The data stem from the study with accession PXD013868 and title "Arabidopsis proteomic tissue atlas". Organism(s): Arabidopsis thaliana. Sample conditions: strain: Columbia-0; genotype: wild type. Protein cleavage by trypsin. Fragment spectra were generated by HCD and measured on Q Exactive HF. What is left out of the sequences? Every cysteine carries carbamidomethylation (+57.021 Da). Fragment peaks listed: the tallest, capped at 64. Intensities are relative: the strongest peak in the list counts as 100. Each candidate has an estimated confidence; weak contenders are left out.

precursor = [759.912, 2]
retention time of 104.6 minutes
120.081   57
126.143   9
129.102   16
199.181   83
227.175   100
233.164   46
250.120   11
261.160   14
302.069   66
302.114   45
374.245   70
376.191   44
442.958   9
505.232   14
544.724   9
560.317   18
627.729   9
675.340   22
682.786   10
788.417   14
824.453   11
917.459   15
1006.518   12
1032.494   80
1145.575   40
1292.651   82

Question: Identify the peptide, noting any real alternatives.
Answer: IIFIDEIDAIGGSR
Match confidence: 0.99
Other possibilities: none found

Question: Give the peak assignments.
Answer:
F immonium 120.081
a2 199.181
b2 227.175
int IF-CO 233.164
int IF 261.160
b3 374.245
y4 376.191
int FIDE 505.232
y6 560.317
y7 675.340
y8 788.417
y9 917.459
y10 1032.494
y11 1145.575
y12 1292.651

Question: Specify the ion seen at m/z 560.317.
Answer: The peak at m/z 560.317 belongs to y6, i.e. the last 6 residues (AIGGSR), charge 1+.